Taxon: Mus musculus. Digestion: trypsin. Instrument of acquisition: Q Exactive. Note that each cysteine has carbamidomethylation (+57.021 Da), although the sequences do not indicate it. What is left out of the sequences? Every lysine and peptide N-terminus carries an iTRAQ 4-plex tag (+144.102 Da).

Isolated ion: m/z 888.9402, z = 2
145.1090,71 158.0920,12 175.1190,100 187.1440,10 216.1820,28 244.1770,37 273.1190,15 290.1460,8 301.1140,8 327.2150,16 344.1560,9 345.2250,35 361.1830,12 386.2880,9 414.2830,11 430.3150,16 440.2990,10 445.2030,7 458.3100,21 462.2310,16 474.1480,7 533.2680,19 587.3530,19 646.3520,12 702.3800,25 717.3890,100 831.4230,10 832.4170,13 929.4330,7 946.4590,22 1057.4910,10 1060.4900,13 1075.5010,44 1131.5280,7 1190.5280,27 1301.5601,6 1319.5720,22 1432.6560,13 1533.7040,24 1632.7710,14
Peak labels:
175.1190,y1
290.1460,y2
361.1830,y3
462.2310,y4
533.2680,y5
646.3520,y6
717.3890,y7
832.4170,y8
946.4590,y9
1075.5010,y10
1190.5280,y11
1319.5720,y12
1432.6560,y13
1533.7040,y14
244.1770,b1
345.2250,b2
458.3100,b3
587.3530,b4
702.3800,b5
831.4230,b6
1060.4900,b8
1131.5280,b9
158.0920,y1-NH3
273.1190,y2-NH3
344.1560,y3-NH3
445.2030,y4-NH3
929.4330,y9-NH3
1057.4910,y10-H2O
1301.5601,y12-H2O
327.2150,b2-H2O
440.2990,b3-H2O
216.1820,a1
430.3150,a3
301.1140,int(NDA)
474.1480,int(DEND)
145.1090,tag ion
Leading candidate: VTLEDENDALATADR (prob. 99%)
Mods: only the fixed ones
Calculated monoisotopic mass: 1775.8659 Da
Bond coverage: 14 of 14
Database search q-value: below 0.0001
Residues whose order the peaks leave open: none